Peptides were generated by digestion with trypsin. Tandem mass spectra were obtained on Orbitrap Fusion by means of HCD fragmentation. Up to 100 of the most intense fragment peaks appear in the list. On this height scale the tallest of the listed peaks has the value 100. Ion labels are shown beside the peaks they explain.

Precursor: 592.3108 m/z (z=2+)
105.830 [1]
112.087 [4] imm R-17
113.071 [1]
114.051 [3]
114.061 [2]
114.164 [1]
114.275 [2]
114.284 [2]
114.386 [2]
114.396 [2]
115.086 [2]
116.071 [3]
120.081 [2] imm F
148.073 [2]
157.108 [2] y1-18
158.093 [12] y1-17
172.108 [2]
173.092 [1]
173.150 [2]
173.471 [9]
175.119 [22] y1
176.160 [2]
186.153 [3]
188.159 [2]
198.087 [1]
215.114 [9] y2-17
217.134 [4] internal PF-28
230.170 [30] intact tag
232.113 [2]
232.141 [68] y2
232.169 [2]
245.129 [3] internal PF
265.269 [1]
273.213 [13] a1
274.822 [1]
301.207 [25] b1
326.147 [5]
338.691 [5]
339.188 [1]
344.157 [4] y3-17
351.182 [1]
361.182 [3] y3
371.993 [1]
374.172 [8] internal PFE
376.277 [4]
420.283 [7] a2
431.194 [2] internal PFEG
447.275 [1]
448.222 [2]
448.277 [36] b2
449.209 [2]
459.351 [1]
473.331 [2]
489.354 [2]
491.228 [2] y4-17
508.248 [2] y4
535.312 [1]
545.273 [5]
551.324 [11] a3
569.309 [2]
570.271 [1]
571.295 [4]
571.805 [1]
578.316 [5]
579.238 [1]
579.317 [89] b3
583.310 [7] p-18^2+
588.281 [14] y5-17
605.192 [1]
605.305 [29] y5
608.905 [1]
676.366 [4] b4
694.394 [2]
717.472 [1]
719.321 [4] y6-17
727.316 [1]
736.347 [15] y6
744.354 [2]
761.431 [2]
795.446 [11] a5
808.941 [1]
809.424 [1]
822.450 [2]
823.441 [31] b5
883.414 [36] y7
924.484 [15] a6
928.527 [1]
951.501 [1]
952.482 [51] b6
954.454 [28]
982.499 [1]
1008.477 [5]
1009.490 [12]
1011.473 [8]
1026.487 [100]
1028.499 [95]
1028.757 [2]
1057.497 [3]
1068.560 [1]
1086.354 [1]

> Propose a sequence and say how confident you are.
{"[+229.1629]-AFMPFEGR": 0.99}

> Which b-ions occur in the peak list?
b1, b2, b3, b4, b5 and b6.

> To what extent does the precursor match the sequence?
Calculated m/z 592.3102 implies an error of +1.0 ppm.

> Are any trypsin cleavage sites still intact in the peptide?
The peptide contains none.